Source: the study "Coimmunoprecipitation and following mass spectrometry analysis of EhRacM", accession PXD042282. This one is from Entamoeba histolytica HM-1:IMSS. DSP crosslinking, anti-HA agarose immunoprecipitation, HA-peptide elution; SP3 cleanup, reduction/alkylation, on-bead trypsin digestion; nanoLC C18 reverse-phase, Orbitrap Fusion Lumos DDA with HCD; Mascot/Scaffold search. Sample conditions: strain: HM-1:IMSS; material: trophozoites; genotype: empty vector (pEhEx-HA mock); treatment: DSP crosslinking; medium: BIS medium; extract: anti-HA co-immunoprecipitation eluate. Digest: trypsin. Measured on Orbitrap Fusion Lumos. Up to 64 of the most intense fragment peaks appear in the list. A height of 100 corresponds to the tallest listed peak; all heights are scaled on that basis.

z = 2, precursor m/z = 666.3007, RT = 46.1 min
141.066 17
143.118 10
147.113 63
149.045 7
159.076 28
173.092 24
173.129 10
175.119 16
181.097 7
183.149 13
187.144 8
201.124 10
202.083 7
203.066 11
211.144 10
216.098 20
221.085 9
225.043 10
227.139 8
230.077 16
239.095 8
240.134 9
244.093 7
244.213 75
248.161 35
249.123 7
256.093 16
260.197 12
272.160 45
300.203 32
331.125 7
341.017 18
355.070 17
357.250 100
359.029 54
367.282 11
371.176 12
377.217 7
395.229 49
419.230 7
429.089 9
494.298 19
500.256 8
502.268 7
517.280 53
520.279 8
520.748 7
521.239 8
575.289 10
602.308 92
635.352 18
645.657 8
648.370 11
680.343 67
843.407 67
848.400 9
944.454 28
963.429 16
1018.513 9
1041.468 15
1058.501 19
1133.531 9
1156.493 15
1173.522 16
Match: ASDNTYYC[+57.0215]PLK, 99%
Molecular formula: C58H86N14O20S
Share of listed intensity explained: 41%
Cleavages seen: 9 of 10
Observed mass: 1330.587 Da
Order not shown by the fragments: A1-S2
Ions assigned: y1 (147.113), y2 (260.197), y3 (357.250), y4 (517.280), y5 (680.343), y6 (843.407), y7 (944.454), y8 (1058.501), y9 (1173.522), b2 (159.076), y4-NH3 (500.256), y8-NH3 (1041.468), y8-H2O++ (520.748), y8-NH3++ (521.239), y9-NH3 (1156.493), b2-H2O (141.066), b3-H2O (256.093), int DNT (331.125), int C[+57.0215]PL (371.176)